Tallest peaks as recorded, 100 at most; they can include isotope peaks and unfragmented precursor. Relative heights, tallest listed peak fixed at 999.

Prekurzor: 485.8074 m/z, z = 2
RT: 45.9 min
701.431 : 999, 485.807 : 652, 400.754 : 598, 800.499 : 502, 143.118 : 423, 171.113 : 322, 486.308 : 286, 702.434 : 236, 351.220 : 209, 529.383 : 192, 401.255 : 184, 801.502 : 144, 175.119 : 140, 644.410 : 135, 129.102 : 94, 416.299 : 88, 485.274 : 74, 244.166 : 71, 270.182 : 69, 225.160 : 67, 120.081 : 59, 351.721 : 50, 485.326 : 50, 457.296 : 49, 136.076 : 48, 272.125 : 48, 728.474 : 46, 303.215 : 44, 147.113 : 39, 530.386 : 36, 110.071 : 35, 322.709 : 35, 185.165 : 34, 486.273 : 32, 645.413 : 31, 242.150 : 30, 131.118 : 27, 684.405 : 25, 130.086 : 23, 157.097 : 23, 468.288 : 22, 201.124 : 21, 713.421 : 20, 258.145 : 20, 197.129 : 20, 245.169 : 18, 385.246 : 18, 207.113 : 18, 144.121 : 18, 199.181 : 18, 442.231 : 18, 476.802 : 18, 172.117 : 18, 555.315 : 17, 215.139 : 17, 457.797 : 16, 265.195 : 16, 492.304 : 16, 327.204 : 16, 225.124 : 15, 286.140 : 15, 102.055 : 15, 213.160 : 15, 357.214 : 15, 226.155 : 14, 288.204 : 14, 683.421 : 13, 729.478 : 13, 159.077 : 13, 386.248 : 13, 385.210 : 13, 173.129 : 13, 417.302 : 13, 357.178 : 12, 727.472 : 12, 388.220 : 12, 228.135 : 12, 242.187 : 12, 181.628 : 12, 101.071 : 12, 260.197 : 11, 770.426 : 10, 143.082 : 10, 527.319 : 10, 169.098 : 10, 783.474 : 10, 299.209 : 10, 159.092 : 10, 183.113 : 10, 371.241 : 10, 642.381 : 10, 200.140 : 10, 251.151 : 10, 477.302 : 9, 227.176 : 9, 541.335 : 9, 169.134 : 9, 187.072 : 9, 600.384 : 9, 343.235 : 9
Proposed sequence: GLVGDIIKR, 0.99
Modifications: none; Elemental formula: C43H79N13O12; Bonds covered: 8 of 8; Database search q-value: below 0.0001; Taxon: Cricetulus griseus; Stretches of unproven order: none
Ions assigned: internal VG-28 129.102, a2 143.118, a2 M+1 144.121, internal VG 157.097, b2 171.113, b2 M+1 172.117, y1 175.119, internal LV-28 185.165, internal II-28 199.181, internal LV 213.160, internal II 227.176, a3 242.187, y4^2 265.195, b3 270.182, internal VGD 272.125, internal GDI 286.140, a4 299.209, y2 303.215, y5^2 322.709, b4 327.204, y6^2 351.220, y6^2 M+1 351.721, internal LVGD 385.210, y7^2 400.754, y7^2 M+1 401.255, y3 416.299, y3 M+1 417.302, b5 442.231, y8^2 457.296, y8^2 M+1 457.797, precursor-18^2 476.802, precursor-18^2 M+1 477.302, precursor^2 485.807, precursor^2 M+1 486.308, a6 527.319, y4 529.383, y4 M+1 530.386, b6 555.315, y5 644.410, y5 M+1 645.413, y6-18 683.421, y6-17 684.405, y6 701.431, y6 M+1 702.434, y7-17 783.474, y7 800.499, y7 M+1 801.502

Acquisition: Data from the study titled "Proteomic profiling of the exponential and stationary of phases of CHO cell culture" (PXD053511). The sample derives from Cricetulus griseus. Experimental condition: strain: CHO-K1GS (non-antibody producing); material: cell pellet; medium: CD FortiCHO with 4 mM L-glutamine; treatment: cycloheximide before harvest; dose: 100 µg/ml for 5 min; time: 96 h (exponential phase). Digested with trypsin. The fragmentation method was HCD, and the measurements were made on Orbitrap Eclipse.